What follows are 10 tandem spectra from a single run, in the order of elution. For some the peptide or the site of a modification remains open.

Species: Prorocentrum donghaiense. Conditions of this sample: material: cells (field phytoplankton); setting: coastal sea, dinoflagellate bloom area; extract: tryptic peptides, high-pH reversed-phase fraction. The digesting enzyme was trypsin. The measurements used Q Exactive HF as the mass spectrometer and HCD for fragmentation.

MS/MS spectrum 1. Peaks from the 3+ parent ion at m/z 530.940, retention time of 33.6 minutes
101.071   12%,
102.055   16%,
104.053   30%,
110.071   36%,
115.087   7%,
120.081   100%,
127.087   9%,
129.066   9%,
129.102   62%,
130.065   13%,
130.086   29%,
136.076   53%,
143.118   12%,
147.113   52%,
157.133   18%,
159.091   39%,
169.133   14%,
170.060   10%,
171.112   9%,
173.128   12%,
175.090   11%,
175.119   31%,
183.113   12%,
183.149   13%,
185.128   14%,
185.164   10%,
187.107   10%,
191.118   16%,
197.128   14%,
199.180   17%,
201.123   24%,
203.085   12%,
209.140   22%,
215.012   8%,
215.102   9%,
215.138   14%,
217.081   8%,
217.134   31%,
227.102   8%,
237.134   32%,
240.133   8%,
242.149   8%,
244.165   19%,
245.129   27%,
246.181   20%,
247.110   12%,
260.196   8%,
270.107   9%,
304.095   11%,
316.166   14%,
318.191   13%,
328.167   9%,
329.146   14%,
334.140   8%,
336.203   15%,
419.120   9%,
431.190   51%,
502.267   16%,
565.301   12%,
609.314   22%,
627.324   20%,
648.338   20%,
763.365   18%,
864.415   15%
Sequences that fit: {"HVVFGSVSEGMDVVK as its M+1 isotope": "firm"}
Modified residues: none; Intensity explained: 43%; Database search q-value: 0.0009; From protein: Peptidyl-prolyl cis-trans isomerase (PCOR1329_LOCUS55133, A0ABN9V6G9); Stretches of unproven order: H1-V2, F4-S6, S8-E9, G10-D12
Fragment ions:
- 102.055: E immonium
- 104.053: M immonium
- 110.071: H immonium
- 120.081: F immonium
- 129.102: y1-H2O
- 130.086: y1-NH3
- 147.113: y1
- 173.128: y3++
- 209.140: a2
- 237.134: b2
- 246.181: y2
- 304.095: int(GMD)
- 318.191: b3-H2O
- 336.203: b3
- 609.314: b6-H2O
- 627.324: b6
- 648.338: y6
- 864.415: y8

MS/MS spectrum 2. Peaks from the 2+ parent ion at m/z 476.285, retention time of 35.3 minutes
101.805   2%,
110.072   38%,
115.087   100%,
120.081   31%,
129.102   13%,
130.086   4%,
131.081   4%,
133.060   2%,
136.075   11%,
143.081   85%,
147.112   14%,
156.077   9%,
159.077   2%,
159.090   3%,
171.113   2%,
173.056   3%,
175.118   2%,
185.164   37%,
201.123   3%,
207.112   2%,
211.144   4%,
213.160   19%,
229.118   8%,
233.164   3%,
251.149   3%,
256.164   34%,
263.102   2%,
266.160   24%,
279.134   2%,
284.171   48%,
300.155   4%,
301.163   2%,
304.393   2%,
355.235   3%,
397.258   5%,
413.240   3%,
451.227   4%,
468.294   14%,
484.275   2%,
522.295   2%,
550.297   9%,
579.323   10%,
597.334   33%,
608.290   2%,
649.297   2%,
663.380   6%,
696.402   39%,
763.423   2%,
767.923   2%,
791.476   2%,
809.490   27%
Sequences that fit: {"(+43.01)-VLVEAIHK": "good"}
Modified residues: carbamylation on the N-terminus; Intensity explained: 84%; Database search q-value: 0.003; Stretches of unproven order: none
Fragment ions:
- 110.072: H immonium
- 115.087: a1
- 129.102: y1-H2O
- 130.086: y1-NH3
- 143.081: b1
- 147.112: y1
- 185.164: int(LV-CO)
- 201.123: int(VE-CO)
- 213.160: int(LV)
- 229.118: int(VE)
- 251.149: int(IH)
- 256.164: b2
- 266.160: y2-H2O
- 284.171: y2
- 300.155: int(VEA)
- 355.235: b3
- 397.258: y3
- 413.240: int(LVEA)
- 451.227: int(EAIH)
- 468.294: y4
- 484.275: b4
- 579.323: y5-H2O
- 597.334: y5
- 696.402: y6
- 791.476: y7-H2O
- 809.490: y7

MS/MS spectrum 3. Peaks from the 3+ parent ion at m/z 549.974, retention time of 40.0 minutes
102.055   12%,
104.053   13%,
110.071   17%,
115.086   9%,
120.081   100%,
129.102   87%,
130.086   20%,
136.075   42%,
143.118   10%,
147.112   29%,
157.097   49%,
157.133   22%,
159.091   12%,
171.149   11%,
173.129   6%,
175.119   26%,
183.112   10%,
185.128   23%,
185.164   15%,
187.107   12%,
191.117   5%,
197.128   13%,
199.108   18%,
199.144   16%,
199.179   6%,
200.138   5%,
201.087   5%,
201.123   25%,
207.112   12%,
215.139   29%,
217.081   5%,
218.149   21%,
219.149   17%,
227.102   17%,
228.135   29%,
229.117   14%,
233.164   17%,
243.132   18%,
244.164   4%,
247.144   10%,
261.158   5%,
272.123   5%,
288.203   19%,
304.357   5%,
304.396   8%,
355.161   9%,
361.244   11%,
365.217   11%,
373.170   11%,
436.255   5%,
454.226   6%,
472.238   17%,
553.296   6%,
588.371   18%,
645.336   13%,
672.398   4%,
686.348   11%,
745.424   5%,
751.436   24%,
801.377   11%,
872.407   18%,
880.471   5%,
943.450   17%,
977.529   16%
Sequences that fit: {"VGDTVVVPEYGGITLK as its M+1 isotope": "firm"}
Modified residues: none; Intensity explained: 37%; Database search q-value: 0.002; From protein: Uncharacterized protein (PCOR1329_LOCUS55780, A0ABN9V9B7); Stretches of unproven order: V1-G2, G11-I13, T14-L15
Fragment ions:
- 102.055: E immonium
- 129.102: a2
- 130.086: y1-NH3
- 136.075: Y immonium
- 147.112: y1
- 157.097: b2
- 228.135: int(GGI)
- 272.123: b3
- 355.161: b4-H2O
- 361.244: y3
- 373.170: b4
- 454.226: b5-H2O
- 472.238: b5
- 553.296: b6-H2O
- 588.371: y6
- 751.436: y7
- 880.471: y8
- 977.529: y9

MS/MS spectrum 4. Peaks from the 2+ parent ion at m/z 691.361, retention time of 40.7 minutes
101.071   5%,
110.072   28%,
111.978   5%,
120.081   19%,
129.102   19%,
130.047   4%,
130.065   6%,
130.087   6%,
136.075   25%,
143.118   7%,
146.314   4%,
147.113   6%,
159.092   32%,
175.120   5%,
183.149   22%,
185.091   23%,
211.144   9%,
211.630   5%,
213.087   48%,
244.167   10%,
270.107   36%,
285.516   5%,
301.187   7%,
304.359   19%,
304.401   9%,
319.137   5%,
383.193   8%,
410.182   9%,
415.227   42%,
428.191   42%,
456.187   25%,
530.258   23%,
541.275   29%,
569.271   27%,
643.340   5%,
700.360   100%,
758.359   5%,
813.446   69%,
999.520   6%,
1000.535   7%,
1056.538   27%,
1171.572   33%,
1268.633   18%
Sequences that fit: {"IPDGWLGLDNGPK": "firm"}
Modified residues: none; Intensity explained: 75%; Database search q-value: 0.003; Stretches of unproven order: none
Fragment ions:
- 129.102: y1-H2O
- 130.087: y1-NH3
- 147.113: y1
- 159.092: W immonium
- 183.149: a2
- 185.091: int(PD-CO)
- 211.144: b2
- 213.087: int(PD)
- 244.167: y2
- 270.107: int(PDG)
- 301.187: y3
- 383.193: b4
- 415.227: y4
- 456.187: int(PDGW)
- 530.258: y5
- 541.275: a5
- 569.271: b5
- 643.340: y6
- 700.360: y7
- 813.446: y8
- 999.520: y9
- 1056.538: y10
- 1171.572: y11
- 1268.633: y12

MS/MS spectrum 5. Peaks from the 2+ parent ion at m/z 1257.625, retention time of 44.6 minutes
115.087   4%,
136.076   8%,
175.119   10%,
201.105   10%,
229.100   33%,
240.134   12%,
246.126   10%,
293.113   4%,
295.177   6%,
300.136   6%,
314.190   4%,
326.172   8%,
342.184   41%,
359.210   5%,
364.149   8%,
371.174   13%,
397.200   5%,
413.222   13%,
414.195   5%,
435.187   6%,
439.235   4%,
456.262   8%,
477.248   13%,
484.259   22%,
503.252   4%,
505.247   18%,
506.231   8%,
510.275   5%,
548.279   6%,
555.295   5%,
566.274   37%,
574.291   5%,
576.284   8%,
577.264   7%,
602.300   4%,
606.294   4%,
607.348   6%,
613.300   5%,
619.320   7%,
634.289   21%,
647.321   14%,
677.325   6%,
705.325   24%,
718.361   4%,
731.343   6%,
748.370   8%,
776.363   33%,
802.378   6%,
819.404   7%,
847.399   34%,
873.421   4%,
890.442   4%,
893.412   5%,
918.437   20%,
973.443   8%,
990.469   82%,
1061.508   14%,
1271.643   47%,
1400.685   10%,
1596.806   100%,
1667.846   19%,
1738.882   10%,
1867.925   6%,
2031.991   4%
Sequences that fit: {"AAAEALLQRQSGD(+14.02)GAE(+14.02)AAAAMAQER": "speculative", "AAAEALLQR(+14.02)QSGDGAE(+14.02)AAAAMAQER": "speculative"}
Fragment ions, assuming the first:
- 115.087: a2
- 175.119: y1
- 413.222: int(QRQ)
- 414.195: b5
- 503.252: y4
- 634.289: y5
- 705.325: y6
- 718.361: b15-H2O++
- 776.363: y7
- 847.399: y8
- 918.437: y9
- 1061.508: y10
- 1596.806: b16
- 1667.846: b17
- 1738.882: b18

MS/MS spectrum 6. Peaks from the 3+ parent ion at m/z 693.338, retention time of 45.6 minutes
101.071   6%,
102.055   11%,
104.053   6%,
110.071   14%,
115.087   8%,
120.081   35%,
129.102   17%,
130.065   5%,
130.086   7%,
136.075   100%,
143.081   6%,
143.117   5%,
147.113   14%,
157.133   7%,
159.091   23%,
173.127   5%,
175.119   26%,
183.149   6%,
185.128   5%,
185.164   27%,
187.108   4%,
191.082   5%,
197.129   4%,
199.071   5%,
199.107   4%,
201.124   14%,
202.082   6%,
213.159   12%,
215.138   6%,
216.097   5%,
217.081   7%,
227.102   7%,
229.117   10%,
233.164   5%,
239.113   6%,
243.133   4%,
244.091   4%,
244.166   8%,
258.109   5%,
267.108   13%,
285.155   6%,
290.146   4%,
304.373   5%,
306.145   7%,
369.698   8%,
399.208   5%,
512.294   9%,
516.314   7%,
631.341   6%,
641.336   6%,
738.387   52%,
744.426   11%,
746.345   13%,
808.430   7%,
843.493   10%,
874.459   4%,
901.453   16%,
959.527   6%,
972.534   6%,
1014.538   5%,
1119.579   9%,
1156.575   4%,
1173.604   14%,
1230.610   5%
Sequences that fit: none found

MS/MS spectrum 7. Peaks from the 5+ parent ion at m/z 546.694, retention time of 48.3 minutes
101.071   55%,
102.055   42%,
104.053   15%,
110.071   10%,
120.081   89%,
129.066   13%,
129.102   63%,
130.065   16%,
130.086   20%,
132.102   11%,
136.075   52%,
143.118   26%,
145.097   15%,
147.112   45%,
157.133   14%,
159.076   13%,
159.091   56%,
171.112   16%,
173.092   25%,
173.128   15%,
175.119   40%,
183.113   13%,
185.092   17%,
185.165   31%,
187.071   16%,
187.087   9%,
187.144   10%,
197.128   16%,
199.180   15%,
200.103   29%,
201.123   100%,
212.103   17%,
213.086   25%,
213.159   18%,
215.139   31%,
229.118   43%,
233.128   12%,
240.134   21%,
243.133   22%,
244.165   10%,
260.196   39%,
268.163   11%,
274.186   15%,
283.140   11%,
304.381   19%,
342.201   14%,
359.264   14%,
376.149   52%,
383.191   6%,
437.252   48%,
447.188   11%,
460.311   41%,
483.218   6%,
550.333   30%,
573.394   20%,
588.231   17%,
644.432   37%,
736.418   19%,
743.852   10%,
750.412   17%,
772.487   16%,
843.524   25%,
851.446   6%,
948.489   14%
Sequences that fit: {"EKNEETIKDAQEAQTAVAQALTVLK as its M+1 isotope": "good"}
Modified residues: none; Intensity explained: 28%; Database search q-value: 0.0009; From protein: Uncharacterized protein (PCOR1329_LOCUS41993, A0ABN9TSY4); Stretches of unproven order: E1-A13, Q14-V17
Fragment ions:
- 101.071: Q immonium
- 102.055: a1
- 129.102: y1-H2O
- 130.086: y1-NH3
- 147.112: y1
- 240.134: b2-H2O
- 260.196: y2
- 359.264: y3
- 460.311: y4
- 483.218: b4-H2O
- 573.394: y5
- 644.432: y6
- 743.852: b13++
- 772.487: y7
- 843.524: y8

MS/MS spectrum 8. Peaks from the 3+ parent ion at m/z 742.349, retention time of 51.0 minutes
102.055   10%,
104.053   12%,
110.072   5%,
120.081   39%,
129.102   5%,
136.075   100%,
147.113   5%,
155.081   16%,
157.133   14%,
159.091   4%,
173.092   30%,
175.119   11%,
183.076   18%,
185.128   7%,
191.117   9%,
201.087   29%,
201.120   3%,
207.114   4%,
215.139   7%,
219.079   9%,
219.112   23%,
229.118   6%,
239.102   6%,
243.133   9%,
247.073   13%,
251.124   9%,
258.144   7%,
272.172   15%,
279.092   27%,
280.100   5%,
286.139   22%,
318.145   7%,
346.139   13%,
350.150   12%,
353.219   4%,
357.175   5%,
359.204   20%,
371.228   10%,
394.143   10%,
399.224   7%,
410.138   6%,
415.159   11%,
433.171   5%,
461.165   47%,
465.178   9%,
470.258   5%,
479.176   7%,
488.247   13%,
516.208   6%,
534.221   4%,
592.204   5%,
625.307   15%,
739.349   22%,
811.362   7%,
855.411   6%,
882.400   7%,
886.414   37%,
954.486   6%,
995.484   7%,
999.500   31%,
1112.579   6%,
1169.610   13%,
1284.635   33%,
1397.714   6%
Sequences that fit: unknown

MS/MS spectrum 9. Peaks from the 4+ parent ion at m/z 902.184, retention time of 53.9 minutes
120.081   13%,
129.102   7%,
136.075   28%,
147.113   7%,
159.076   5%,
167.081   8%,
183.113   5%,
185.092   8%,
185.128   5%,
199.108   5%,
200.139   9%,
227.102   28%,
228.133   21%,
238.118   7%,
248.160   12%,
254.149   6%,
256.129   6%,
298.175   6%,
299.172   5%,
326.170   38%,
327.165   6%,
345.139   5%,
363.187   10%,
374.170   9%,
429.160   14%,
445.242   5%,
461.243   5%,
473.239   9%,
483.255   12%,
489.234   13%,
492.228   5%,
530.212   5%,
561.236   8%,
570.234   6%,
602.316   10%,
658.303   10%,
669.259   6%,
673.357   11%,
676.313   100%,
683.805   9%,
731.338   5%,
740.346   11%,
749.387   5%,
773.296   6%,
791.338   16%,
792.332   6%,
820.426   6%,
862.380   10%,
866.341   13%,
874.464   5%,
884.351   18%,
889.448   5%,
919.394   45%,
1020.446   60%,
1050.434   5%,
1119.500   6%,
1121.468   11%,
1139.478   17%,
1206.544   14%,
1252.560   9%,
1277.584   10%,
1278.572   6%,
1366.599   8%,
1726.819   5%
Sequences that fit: {"EMAAHAEGSPSALNIVFPEVYLASVTGADPSEDTK as its M+2 isotope": "firm"}
Modified residues: none; Intensity explained: 88%; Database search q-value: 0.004; Stretches of unproven order: E1-S9, P10-A12, V16-L22, S24-V25, P30-S31
Fragment ions:
- 120.081: F immonium
- 129.102: y1-H2O
- 136.075: Y immonium
- 147.113: y1
- 159.076: int(SA)
- 167.081: int(SP-H2O)
- 185.092: int(SP)
- 185.128: int(AL)
- 199.108: int(PE-CO)
- 200.139: int(LN-CO)
- 227.102: int(PE)
- 228.133: int(LN)
- 238.118: int(PSA-H2O)
- 248.160: y2
- 256.129: int(PSA)
- 299.172: int(ALN)
- 326.170: int(PEV)
- 345.139: int(AEGS)
- 363.187: y3
- 374.170: int(FPE)
- 429.160: int(DPSE)
- 473.239: int(VFPE)
- 483.255: int(PSALN)
- 489.234: int(PEVY)
- 492.228: y4
- 530.212: int(PSEDT)
- 561.236: b12-H2O++
- 602.316: int(PEVYL)
- 658.303: y6-H2O
- 673.357: int(PEVYLA)
- 676.313: y6
- 683.805: b14++
- 731.338: b15-H2O++
- 740.346: b15++
- 791.338: y7
- 862.380: y8
- 866.341: b9-H2O
- 884.351: b9
- 919.394: y9
- 1020.446: y10
- 1050.434: b11-H2O
- 1121.468: b12-H2O
- 1139.478: b12
- 1206.544: y12
- 1252.560: b13
- 1277.584: y13
- 1366.599: b14

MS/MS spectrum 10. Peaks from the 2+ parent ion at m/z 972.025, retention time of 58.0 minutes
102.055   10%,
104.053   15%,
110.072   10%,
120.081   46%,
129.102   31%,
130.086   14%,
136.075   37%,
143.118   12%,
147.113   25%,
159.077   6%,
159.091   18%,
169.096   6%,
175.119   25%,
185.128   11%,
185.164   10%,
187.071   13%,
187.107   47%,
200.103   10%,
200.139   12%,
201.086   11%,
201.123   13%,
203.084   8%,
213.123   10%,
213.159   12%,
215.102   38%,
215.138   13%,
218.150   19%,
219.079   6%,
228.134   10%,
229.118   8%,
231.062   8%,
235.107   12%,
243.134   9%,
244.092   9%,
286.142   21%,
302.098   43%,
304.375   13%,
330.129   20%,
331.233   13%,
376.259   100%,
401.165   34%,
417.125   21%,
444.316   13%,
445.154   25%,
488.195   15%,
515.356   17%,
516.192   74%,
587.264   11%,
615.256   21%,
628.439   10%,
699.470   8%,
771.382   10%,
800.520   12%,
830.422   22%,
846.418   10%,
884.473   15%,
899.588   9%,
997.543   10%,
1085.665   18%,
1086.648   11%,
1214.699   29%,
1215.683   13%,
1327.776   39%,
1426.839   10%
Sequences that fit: {"DVDDAVLEDAVTALALLAK as its M+1 isotope": "firm"}
Modified residues: none; Intensity explained: 52%; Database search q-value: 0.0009; From protein: Armadillo repeat-containing protein 8 (PCOR1329_LOCUS37970, A0ABN9TDA3); Stretches of unproven order: D1-V2, D9-A10
Fragment ions:
- 102.055: E immonium
- 129.102: y1-H2O
- 130.086: y1-NH3
- 147.113: y1
- 187.107: a2
- 200.139: y2-H2O
- 201.123: y2-NH3
- 215.102: b2
- 218.150: y2
- 302.098: int(DDA)
- 330.129: b3
- 331.233: y3
- 401.165: int(VDDA)
- 444.316: y4
- 445.154: b4
- 488.195: a5
- 515.356: y5
- 516.192: b5
- 587.264: a6
- 615.256: b6
- 628.439: y6
- 699.470: y7
- 800.520: y8
- 899.588: y9
- 1085.665: y11
- 1214.699: y12
- 1327.776: y13
- 1426.839: y14